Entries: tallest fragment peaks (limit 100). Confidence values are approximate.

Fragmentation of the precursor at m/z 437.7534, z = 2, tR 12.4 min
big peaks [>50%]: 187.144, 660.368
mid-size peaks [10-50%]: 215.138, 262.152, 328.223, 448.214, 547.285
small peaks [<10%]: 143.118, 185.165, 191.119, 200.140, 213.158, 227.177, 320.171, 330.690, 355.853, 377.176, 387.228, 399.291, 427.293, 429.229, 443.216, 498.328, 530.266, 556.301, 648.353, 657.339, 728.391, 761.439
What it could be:
  TLLVADSR, probability 0.99
Mods: none; Monoisotopic mass: 873.4920 Da; Precursor mass error: +0.3 ppm; Bonds covered: 6 of 7; Precursor neutral mass: 873.492 Da
Fragment matches: y6 = 660.368 | a2 = 187.144 | y5 = 547.285 | b2 = 215.138 | y4 = 448.214 | b3 = 328.223 | y2 = 262.152 | b4 = 427.293 | y6++ = 330.690 | y3 = 377.176 | int(LV-CO) = 185.165 | int(LV) = 213.158 | b5 = 498.328 | y7++ = 387.228 | int(LL) = 227.177 | y5-NH3 = 530.266

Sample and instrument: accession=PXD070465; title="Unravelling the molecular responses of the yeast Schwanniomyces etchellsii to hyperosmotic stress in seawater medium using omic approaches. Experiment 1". Experimental condition: organism: Schwanniomyces etchellsii; strain: CECT 11406; material: yeast cells. The sample was digested using trypsin. Spectra were acquired on TripleTOF 6600+.